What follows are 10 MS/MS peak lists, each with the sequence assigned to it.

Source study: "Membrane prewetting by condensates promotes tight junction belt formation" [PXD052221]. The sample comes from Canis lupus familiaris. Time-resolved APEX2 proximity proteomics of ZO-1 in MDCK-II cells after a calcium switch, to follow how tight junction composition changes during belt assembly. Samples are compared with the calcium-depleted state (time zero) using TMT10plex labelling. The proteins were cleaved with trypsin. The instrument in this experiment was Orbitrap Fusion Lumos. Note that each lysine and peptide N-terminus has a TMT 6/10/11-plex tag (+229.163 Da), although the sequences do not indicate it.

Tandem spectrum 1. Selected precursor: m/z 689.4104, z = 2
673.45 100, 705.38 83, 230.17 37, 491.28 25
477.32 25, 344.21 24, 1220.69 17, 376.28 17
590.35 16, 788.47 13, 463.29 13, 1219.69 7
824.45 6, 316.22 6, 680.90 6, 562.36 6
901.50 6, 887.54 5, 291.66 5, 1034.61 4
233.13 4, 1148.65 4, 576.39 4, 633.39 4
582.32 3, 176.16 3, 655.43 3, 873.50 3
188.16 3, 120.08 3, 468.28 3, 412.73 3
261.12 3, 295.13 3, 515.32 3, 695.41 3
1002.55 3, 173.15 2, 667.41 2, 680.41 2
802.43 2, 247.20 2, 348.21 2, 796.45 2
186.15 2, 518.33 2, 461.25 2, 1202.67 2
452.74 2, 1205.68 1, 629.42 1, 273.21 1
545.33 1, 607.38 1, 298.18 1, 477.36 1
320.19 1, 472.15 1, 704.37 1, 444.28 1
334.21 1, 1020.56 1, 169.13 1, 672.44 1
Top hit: NFVDPVTK
Certainty: 99%
Calculated monoisotopic mass: 1376.8069 Da
Intensity explained: 79%
Peak annotations:
imm(F)	120.08
intact tag	230.17
int PVT	298.18
a1	316.22
b1	344.21
y1	376.28
a2	463.29
y2	477.32
b2	491.28
a3	562.36
y3	576.39
b3	590.35
y4-H2O	655.43
y4	673.45
parent-H2O 2+	680.41
parent-NH3 2+	680.90
b4	705.38
y5	788.47
b5	802.43
a6	873.50
y6	887.54
b6	901.50
b7	1002.55
y7	1034.61

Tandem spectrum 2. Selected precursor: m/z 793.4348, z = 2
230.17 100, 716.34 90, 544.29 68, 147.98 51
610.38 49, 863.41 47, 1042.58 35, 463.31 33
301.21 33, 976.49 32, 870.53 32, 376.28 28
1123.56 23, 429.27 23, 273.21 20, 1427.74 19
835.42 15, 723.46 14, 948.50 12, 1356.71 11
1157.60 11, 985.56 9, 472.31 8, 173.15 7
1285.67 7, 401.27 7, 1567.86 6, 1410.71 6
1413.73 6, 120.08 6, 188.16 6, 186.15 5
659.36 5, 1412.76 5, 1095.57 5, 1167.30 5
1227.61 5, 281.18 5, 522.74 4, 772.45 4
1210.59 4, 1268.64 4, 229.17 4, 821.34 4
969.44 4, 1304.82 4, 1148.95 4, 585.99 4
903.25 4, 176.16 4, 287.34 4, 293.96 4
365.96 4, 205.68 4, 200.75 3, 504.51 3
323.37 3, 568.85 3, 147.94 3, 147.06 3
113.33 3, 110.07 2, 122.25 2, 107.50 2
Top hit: AQDGDFIFSK
Certainty: 99%
Calculated monoisotopic mass: 1584.8554 Da
Intensity explained: 75%
Peak annotations:
imm(F)	120.08
intact tag	230.17
a1	273.21
b1	301.21
y1	376.28
a2	401.27
b2	429.27
y2	463.31
b3	544.29
y3	610.38
b5	716.34
y4	723.46
a6	835.42
b6	863.41
y5	870.53
a7	948.50
b7	976.49
y6	985.56
y7	1042.58
a8	1095.57
b8	1123.56
y8	1157.60
b9	1210.59
y9-NH3	1268.64
y9	1285.67

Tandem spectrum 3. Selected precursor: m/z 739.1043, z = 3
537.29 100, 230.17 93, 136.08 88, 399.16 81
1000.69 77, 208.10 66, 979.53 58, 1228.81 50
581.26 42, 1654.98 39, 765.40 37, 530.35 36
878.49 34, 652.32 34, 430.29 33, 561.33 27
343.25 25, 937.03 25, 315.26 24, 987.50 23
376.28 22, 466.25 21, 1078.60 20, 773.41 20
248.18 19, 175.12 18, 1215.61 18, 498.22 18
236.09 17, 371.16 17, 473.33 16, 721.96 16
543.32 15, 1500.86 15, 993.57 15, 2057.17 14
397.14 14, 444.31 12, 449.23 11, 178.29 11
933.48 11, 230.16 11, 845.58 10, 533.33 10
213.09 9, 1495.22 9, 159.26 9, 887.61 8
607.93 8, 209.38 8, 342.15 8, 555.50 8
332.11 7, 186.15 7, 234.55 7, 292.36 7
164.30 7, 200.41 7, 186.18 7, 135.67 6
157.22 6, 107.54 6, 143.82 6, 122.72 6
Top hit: ISMPDVDLDLKGPK
Certainty: 99%
Calculated monoisotopic mass: 2214.2902 Da
Intensity explained: 39%
From protein: AHNAK nucleoprotein (AHNAK, A0A8C0MJ24)
Peak annotations:
intact tag	230.17
a1	315.26
b1	343.25
y1	376.28
b2	430.29
y4 2+	444.31
y2	473.33
y3	530.35
a3	533.33
b3-H2O	543.32
b3	561.33
y9 2+	721.96
b5	773.41
y4	887.61
y13 2+	937.03
b7	987.50
y5	1000.69
b9	1215.61
y7	1228.81
y11	1654.98

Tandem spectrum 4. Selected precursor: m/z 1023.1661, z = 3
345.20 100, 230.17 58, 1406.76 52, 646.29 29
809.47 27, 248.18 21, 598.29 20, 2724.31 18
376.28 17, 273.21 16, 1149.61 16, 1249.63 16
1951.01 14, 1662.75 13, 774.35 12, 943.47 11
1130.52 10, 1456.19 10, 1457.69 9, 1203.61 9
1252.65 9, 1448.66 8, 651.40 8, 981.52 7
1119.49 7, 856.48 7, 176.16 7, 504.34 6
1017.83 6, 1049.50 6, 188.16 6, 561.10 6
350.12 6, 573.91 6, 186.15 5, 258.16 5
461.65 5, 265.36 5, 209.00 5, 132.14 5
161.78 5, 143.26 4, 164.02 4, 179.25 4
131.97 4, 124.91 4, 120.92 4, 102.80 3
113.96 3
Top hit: DGEDQTQDTEVVDTRPAGDGTFQK
Certainty: 90%
Calculated monoisotopic mass: 3066.4784 Da
Intensity explained: 53%
Peak annotations:
intact tag	230.17
int TR	258.16
b1	345.20
y1	376.28
y2	504.34
b4	646.29
y3	651.40
b5	774.35
y5	809.47
y7	981.52
y9	1149.61
y11	1406.76

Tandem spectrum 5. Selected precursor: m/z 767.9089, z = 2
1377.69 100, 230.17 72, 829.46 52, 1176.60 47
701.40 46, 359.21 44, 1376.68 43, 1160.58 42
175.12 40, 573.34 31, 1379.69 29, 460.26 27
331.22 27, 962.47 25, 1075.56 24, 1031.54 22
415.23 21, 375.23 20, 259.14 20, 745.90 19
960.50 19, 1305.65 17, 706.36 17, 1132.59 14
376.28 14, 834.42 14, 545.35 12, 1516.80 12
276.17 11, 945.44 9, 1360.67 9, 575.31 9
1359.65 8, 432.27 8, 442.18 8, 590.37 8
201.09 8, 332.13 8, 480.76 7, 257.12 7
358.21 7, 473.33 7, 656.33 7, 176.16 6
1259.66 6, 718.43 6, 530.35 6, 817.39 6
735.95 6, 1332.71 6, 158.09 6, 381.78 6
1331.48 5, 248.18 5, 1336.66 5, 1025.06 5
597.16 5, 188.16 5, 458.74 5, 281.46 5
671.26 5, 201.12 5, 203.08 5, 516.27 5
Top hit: ETLQQMAEVTR
Certainty: 99%
Calculated monoisotopic mass: 1533.8024 Da
Intensity explained: 64%
From protein: Glucosidase 2 subunit beta (PRKCSH, A0A8C0NY04)
Peak annotations:
y1-NH3	158.09
y1	175.12
int AE	201.09
int VT	201.12
int MA	203.08
intact tag	230.17
int QQ	257.12
y2-NH3	259.14
y2	276.17
a1	331.22
int MAE	332.13
y3-NH3	358.21
b1	359.21
y3	375.23
a2	432.27
b2	460.26
a3	545.35
b3	573.34
y5	575.31
b4	701.40
y6	706.36
y7-NH3	817.39
b5	829.46
y7	834.42
y8-NH3	945.44
b6	960.50
y8	962.47
b7	1031.54
y9	1075.56
a8	1132.59
b8	1160.58
y10	1176.60
b9	1259.66

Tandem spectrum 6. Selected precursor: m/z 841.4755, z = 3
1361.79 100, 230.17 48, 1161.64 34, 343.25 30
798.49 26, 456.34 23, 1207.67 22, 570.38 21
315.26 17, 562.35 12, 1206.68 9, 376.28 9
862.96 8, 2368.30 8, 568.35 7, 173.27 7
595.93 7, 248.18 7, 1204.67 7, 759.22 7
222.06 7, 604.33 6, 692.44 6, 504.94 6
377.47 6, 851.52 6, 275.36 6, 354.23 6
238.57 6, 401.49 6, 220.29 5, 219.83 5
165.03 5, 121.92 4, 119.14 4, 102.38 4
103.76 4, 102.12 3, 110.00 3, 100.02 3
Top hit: LINIDFTDPEESKWK
Certainty: 99%
Calculated monoisotopic mass: 2521.4037 Da
Intensity explained: 66%
Peak annotations:
intact tag	230.17
a1	315.26
b1	343.25
y1	376.28
b2	456.34
y2	562.35
y5 2+	568.35
b3	570.38
b5	798.49
y10 2+	862.96
b8	1161.64
y7	1361.79

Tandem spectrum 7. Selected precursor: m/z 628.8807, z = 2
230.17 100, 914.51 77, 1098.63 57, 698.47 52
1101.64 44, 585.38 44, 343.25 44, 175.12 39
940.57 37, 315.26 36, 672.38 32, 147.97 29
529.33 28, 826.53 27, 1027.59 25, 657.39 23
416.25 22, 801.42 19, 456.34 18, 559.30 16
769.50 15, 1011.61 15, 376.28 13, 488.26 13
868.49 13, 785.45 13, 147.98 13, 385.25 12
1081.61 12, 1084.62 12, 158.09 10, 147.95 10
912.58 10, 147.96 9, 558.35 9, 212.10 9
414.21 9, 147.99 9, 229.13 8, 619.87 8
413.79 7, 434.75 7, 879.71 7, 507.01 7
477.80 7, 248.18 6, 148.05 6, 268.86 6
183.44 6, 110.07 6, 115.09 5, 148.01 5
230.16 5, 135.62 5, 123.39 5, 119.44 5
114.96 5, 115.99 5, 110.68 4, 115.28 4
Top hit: ILELAGNAAR
Certainty: 99%
Calculated monoisotopic mass: 1255.7451 Da
Intensity explained: 56%
Peak annotations:
y1-NH3	158.09
y1	175.12
y2-NH3	229.13
intact tag	230.17
a1	315.26
b1	343.25
y4-NH3	414.21
b2	456.34
y5	488.26
y6	559.30
b3	585.38
y7	672.38
b4	698.47
b5	769.50
y8	801.42
b6	826.53
a7	912.58
y9	914.51
b7	940.57
b8	1011.61

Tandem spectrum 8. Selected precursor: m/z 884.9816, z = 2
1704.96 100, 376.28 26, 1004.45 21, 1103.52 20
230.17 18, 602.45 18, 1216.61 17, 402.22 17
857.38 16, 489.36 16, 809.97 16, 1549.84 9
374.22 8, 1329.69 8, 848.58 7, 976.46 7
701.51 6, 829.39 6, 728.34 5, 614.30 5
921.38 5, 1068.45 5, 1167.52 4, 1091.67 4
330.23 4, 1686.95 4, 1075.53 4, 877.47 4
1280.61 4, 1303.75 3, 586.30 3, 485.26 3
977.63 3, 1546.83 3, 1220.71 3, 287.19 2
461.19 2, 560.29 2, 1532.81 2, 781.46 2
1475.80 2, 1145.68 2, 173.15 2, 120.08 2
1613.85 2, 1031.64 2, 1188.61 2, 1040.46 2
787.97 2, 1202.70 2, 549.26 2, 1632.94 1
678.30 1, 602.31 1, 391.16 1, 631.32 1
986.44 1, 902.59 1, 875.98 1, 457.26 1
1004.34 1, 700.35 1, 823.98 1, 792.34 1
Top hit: GDM(ox)ENEFVLIK
Certainty: 99%
Calculated monoisotopic mass: 1767.9483 Da
Intensity explained: 57%
Peak annotations:
imm(F)	120.08
intact tag	230.17
b1	287.19
a2	374.22
y1	376.28
int NEF	391.16
b2	402.22
b3-CH4SO	485.26
y2	489.36
b3	549.26
y3	602.45
b4-CH4SO	614.30
b4	678.30
y4	701.51
b5-CH4SO	728.34
b5	792.34
y5	848.58
b6-CH4SO	857.38
parent-H2O 2+	875.98
b6	921.38
y6	977.63
b7-CH4SO	1004.45
a7	1040.46
b7	1068.45
y7	1091.67
b8-CH4SO	1103.52
b8	1167.52
y8-H2O	1202.70
b9-CH4SO	1216.61
y8	1220.71
b9	1280.61
y9-CH4SO	1303.75
b10-CH4SO	1329.69

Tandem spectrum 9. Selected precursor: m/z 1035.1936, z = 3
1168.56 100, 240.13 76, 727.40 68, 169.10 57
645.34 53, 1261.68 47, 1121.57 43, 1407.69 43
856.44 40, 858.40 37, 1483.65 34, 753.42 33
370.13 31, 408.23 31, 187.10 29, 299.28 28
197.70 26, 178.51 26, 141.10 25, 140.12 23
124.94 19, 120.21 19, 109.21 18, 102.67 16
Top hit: RPEDEPPAPAPAPAAPAAPAAAPAEQEER
Certainty: 90%
Calculated monoisotopic mass: 3102.5573 Da
Intensity explained: 62%
Peak annotations:
int PA-CO	141.10
int PA	169.10
int APA	240.13
int PAPAA	408.23
b10 2+	645.34
b4	727.40
b5	856.44
y7	858.40
b8	1121.57
y11	1168.56
y14	1407.69

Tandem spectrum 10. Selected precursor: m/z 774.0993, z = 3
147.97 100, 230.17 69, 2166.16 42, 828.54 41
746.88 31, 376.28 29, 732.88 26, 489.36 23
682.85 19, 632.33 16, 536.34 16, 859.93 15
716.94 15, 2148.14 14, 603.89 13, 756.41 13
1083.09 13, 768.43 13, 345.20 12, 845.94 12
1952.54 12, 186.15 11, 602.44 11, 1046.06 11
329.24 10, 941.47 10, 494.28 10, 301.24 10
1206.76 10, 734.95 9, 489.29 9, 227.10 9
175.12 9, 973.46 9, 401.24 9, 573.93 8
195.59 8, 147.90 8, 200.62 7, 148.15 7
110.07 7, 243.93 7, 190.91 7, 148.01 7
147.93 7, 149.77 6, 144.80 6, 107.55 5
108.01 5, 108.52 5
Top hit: DESSKEETQPELLK
Certainty: 95%
Calculated monoisotopic mass: 2319.2778 Da
Intensity explained: 37%
Peak annotations:
intact tag	230.17
b1	345.20
y1	376.28
y2	489.36
b5-H2O 2+	494.28
y3	602.44
b7 2+	632.33
b8 2+	682.85
b9 2+	746.88
parent-NH3 3+	768.43
y5	828.54
b11 2+	859.93